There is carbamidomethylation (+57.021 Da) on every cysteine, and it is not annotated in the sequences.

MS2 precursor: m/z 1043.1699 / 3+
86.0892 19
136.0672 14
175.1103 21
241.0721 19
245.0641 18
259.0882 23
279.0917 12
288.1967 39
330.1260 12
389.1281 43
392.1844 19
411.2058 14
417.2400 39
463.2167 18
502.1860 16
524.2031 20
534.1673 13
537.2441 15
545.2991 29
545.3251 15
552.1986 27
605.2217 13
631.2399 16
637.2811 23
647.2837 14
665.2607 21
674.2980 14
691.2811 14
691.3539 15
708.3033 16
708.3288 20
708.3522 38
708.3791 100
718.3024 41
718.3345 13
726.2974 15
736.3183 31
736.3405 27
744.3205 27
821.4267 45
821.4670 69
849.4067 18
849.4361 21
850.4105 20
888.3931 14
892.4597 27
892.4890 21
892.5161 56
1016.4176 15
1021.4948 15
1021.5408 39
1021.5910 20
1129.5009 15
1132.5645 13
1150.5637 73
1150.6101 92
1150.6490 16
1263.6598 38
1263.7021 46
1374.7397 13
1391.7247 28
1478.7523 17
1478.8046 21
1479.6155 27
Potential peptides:
1) TGDDYIAIGADEEELGSQIEEAIYQEIR, probability 99%
PTMs: none
Calculated monoisotopic mass: 3126.4517 Da
Mass error: +11.6 ppm
Explained intensity: 44%
Cleavages seen: 15 of 27
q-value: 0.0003
Source protein: Transcription elongation factor A protein 1 (TCEA1, P23193)
Position in protein: 154-181
Organism: Homo sapiens
Precursor neutral mass: 3126.488 Da
What each peak is:
m/z 389.1281: b4
m/z 392.1844: int DYI
m/z 417.2400: y3
m/z 463.2167: int DYIA
m/z 524.2031: a5
m/z 545.2991: y4
m/z 552.1986: b5
m/z 691.3539: y5-NH3
m/z 708.3791: y5
m/z 718.3024: b7-H2O
m/z 736.3183: b7
m/z 821.4670: y6
m/z 849.4067: b8
m/z 888.3931: b9-H2O
m/z 892.4890: y7
m/z 1021.5408: y8
m/z 1132.5645: y9-H2O
m/z 1150.5637: y9
m/z 1263.6598: y10
m/z 1391.7247: y11
m/z 1478.7523: y12
m/z 1479.6155: b14

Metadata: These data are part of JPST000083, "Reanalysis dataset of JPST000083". organism=Homo sapiens. Experimental condition: strain: 414C2 induced pluripotent stem cell line; material: cells. Protease: trypsin. The measurements were made on TripleTOF 5600.